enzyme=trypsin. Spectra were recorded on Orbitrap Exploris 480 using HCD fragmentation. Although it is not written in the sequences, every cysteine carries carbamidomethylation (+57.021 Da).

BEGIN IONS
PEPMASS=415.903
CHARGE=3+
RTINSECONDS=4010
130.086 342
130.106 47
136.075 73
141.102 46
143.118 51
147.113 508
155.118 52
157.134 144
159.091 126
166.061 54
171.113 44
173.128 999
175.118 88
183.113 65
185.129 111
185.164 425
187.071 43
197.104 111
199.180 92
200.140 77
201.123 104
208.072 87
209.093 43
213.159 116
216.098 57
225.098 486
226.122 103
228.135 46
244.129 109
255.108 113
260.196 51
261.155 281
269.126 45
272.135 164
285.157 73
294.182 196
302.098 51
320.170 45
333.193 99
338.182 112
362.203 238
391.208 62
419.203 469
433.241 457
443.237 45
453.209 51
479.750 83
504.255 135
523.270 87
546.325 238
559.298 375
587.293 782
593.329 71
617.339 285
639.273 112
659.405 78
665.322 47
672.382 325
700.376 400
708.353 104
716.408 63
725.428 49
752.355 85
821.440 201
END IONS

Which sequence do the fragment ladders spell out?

Precursor m/z 415.903 at 3+ works out to 1244.687 Da neutral mass.

y ladder, read from the C-terminal end, beginning with water plus a proton (19.018):
y1 147.113: +128.095 = K
y2 261.155: +114.042 = N
y3 362.203: +101.048 = T
y4 433.241: +71.038 = A
y5 546.325: +113.084 = L/I
y6 659.405: +113.080 = L/I
From: last y ion; to: whole peptide (MH+); difference: 586.29 = unidentified residues

b ladder, starting at 1.007 for a proton, read from the N-terminus:
b2 272.135: +271.128 = a gap consistent with D + R
b3 419.203: +147.068 = F
b5 587.293: +168.090 = a gap consistent with A + P
b6 700.376: +113.083 = L/I

The steps fix {271.128}F{168.090}LLATNK, where a mass stands for residues that they leave open. Each L may be isoleucine.

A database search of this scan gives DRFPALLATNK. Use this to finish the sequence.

271.128: DR, 271.128 by calculation
168.090: PA, 168.090 by calculation
The whole peptide comes to 1244.688 Da, against 1244.687 measured.

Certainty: 99%
Peak labels:
147.113 y1 +K
261.155 y2 +N
362.203 y3 +T
433.241 y4 +A
546.325 y5 +L
659.405 y6 +L
272.135 b2 +DR
419.203 b3 +F
587.293 b5 +PA
700.376 b6 +L
130.086 y1-NH3
244.129 y2-NH3
255.108 b2-NH3
391.208 a3
559.298 a5
672.382 a6